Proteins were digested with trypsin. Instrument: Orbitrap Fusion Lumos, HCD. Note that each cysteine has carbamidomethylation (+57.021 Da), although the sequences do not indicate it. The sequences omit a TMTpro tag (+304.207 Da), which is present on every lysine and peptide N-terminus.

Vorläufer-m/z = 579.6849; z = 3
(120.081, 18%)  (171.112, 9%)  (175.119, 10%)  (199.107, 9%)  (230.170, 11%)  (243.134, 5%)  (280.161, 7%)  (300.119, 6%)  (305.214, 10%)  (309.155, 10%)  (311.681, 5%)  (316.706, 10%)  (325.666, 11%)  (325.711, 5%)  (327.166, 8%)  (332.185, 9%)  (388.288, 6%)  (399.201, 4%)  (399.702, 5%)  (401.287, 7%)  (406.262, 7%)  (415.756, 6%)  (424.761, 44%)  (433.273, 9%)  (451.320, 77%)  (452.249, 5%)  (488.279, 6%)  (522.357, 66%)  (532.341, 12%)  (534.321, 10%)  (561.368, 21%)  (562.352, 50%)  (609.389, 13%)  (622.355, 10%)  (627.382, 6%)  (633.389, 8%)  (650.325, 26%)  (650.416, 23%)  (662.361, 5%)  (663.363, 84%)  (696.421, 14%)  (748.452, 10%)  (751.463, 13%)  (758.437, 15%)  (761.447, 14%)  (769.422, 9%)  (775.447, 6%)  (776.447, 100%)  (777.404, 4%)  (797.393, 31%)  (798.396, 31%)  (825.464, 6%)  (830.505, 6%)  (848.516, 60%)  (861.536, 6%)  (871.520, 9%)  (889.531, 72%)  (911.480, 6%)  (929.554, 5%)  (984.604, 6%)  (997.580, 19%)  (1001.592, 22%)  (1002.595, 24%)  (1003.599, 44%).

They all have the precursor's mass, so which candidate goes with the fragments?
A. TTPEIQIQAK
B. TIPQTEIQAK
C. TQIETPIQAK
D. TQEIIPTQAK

D, i.e. TQEIIPTQAK. b and y ions matched in the spectrum: 5 for A, 5 for B, 7 for C and 12 for D.

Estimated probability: 0.99
Peaks accounted for: y1 451.32; y2 522.36; y3 650.42; y3 2+ 325.71; y4 751.46; y5 848.52; y5 2+ 424.76; b1 406.26; b2 534.32; b3 663.36; b4 776.45; b5 889.53; y3-NH3 633.39; y5-H2O 830.51; y5-H2O 2+ 415.76; b4-H2O 758.44; b5-H2O 871.52; a4 748.45; a5 861.54; int PT-CO 171.11; int PT 199.11; int EI 243.13; int PTQ-H2O 309.16; int PTQ 327.17; cleaved tag 305.21